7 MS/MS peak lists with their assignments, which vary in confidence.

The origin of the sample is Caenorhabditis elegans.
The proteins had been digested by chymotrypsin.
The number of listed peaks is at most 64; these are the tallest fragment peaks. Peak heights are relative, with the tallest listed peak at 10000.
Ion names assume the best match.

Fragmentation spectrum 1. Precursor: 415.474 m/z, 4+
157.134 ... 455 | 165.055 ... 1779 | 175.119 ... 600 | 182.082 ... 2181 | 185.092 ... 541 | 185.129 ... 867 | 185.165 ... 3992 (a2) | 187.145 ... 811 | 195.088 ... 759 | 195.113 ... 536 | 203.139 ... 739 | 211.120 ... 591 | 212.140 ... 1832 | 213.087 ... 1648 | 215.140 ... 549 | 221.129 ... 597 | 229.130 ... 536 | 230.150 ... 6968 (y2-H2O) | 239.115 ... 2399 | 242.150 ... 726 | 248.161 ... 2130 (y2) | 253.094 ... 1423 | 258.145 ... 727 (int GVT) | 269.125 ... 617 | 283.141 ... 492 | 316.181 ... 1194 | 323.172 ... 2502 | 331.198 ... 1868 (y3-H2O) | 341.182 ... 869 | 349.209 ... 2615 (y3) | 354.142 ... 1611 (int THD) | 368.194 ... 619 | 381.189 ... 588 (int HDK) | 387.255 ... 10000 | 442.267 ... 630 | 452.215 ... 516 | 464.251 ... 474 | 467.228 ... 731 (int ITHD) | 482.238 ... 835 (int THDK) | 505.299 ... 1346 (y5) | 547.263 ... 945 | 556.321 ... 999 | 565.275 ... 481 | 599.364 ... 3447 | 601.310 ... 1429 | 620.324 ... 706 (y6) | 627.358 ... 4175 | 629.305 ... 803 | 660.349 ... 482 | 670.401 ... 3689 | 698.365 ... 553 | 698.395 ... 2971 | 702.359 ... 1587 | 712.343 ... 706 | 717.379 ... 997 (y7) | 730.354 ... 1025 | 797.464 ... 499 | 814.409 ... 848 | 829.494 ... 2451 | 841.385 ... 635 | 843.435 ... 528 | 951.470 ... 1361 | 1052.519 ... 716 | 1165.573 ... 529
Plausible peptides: {"VITHDKTFPDGVTKT": 0.90}

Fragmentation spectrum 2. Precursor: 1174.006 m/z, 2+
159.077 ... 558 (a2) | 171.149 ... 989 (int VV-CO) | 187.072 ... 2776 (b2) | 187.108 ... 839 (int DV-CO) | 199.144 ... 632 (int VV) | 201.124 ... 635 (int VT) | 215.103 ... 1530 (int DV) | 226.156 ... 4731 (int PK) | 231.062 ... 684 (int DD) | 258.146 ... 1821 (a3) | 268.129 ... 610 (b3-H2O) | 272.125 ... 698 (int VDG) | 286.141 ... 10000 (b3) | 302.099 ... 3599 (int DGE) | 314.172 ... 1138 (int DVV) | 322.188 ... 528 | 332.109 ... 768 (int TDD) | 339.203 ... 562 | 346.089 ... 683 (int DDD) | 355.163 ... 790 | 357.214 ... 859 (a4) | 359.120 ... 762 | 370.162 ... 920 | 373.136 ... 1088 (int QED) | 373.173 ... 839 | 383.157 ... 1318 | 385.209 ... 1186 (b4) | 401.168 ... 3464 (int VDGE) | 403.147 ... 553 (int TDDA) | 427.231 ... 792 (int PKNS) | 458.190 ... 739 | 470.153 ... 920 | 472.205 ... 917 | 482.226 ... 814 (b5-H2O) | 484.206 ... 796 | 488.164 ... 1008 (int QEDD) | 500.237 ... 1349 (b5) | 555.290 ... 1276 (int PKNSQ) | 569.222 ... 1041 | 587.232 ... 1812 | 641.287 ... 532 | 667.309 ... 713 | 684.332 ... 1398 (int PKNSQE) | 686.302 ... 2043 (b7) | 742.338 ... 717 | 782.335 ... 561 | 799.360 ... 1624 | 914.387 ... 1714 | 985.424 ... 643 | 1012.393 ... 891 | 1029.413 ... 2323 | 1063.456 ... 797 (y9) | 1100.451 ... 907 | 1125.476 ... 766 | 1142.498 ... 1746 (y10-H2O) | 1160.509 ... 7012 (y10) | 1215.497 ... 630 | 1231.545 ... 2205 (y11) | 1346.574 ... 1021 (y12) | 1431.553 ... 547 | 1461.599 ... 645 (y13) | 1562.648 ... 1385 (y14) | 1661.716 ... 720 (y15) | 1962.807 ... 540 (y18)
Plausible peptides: {"ADVVDGEVTDDAPKNSQEDDDL": 0.99}

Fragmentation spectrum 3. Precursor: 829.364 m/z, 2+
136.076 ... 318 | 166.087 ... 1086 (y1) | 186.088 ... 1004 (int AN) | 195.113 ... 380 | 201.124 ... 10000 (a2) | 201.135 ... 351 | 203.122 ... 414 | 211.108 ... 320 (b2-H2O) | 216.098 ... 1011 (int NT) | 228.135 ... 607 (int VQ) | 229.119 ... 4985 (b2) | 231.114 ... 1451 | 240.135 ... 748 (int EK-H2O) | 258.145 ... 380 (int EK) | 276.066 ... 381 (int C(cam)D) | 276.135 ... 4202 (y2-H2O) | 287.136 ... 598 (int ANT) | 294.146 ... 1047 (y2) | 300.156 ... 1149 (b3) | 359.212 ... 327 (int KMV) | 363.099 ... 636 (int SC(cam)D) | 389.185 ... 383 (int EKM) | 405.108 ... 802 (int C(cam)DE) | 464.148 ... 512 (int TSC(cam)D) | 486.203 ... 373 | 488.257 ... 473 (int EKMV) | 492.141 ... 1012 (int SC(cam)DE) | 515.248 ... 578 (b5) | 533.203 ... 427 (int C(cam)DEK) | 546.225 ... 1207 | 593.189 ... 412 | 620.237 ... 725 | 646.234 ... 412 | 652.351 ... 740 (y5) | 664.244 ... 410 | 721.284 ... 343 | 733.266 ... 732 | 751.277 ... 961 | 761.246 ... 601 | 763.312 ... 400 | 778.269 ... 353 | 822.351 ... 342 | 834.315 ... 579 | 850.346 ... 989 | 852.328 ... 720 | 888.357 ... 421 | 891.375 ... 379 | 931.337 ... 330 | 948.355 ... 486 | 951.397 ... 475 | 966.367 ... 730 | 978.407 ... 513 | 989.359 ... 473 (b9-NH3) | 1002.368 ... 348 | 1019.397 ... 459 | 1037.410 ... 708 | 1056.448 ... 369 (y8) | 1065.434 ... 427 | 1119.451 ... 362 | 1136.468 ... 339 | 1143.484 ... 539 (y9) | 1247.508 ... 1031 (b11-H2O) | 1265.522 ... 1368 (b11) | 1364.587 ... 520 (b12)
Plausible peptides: {"DIANTSC(cam)DEKMVQF": 0.99}

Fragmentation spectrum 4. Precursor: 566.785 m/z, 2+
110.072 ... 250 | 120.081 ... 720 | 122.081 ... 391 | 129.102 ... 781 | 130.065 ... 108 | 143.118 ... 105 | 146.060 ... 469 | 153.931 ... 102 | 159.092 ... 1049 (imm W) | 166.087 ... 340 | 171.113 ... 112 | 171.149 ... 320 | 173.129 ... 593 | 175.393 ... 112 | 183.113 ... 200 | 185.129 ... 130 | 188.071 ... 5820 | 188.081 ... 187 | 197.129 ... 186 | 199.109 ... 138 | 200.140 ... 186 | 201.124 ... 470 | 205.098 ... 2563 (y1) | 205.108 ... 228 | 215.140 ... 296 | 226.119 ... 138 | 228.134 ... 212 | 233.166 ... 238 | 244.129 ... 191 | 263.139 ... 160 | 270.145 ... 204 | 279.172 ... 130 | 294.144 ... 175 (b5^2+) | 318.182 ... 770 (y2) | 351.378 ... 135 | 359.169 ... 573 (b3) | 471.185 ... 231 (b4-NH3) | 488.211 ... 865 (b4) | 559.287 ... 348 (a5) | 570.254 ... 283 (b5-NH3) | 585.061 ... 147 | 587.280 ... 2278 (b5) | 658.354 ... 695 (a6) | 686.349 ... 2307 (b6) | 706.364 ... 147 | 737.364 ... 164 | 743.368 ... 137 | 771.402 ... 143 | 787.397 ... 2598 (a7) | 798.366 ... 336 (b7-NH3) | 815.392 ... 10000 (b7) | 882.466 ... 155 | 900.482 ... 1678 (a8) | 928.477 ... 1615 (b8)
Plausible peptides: {"RSDEVVEIW": 0.99}

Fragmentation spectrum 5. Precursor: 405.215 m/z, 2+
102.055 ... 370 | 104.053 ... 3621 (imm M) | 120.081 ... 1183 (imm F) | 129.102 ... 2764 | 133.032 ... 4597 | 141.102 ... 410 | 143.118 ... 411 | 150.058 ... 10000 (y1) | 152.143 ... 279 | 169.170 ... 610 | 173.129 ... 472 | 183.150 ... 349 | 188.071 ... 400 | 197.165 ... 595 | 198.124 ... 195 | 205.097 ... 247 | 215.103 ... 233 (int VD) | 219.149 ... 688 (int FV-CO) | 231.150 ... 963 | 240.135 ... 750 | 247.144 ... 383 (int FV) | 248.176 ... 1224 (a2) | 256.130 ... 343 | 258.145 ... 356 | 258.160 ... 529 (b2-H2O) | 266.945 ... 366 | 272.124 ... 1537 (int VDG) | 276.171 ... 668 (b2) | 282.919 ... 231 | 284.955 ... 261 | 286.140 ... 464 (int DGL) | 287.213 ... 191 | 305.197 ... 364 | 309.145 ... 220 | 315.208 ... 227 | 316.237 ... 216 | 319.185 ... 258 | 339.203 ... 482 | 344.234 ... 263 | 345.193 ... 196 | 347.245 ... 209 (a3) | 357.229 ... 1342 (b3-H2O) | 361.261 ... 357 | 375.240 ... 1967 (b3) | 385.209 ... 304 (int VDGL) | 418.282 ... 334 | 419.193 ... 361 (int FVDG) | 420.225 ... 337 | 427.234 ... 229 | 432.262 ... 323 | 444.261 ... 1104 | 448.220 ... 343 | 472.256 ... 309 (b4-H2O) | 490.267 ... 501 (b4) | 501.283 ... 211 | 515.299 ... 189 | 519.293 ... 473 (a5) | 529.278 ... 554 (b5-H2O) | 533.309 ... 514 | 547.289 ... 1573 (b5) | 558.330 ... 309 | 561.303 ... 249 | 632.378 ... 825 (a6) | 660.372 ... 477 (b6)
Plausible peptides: {"KFVDGLM": 0.80}

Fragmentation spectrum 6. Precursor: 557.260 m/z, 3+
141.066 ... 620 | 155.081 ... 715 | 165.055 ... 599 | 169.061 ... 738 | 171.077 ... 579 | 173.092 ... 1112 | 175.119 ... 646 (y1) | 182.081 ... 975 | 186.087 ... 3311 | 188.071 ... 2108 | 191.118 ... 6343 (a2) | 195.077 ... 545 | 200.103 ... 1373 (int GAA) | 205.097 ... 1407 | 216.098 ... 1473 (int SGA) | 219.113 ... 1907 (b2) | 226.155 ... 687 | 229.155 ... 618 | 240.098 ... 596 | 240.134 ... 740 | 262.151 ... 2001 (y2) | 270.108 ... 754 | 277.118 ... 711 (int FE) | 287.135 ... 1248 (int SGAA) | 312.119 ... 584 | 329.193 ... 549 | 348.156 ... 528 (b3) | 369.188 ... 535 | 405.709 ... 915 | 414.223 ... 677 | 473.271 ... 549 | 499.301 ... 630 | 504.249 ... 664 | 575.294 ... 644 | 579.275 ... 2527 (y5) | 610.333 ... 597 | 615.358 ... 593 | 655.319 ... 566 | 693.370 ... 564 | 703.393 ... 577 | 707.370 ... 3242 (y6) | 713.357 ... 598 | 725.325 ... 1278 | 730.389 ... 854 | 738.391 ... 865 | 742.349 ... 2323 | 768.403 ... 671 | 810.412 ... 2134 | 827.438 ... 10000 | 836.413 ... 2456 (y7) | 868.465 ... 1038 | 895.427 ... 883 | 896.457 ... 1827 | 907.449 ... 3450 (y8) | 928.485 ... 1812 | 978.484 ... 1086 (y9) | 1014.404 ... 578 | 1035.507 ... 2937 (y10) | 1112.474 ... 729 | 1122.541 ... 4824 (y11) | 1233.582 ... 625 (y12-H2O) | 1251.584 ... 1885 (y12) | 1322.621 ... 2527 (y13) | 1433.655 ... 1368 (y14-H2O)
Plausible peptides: {"AFEAESGAAEKSTESR": 0.99}

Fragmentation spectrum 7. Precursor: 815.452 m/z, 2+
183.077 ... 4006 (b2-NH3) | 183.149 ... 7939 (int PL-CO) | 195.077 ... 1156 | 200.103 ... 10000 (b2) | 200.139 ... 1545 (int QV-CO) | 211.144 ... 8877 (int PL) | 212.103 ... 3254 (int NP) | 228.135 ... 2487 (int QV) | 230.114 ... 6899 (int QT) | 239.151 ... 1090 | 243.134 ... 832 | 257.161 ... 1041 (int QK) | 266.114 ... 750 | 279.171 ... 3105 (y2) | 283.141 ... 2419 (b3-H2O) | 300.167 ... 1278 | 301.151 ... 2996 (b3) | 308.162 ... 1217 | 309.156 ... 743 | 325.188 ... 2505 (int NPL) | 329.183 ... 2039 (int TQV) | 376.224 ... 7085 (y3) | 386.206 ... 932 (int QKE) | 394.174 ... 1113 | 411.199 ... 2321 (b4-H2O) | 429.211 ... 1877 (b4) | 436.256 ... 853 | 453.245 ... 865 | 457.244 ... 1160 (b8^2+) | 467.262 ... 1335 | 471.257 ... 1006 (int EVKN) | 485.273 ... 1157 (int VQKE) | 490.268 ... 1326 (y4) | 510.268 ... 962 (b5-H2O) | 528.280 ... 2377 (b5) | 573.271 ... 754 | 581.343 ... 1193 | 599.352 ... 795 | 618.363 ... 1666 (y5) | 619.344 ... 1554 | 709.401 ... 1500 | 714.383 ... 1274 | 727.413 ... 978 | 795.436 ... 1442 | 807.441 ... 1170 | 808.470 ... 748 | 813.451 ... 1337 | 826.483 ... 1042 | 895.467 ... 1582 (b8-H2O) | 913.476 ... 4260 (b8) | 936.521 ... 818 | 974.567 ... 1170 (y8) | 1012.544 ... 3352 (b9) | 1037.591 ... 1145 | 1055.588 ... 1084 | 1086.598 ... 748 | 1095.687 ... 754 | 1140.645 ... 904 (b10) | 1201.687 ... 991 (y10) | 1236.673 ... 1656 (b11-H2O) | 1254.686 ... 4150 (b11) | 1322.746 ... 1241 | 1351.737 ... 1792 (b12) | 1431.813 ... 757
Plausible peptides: {"AQTQVQKEVKNPLF": 0.99}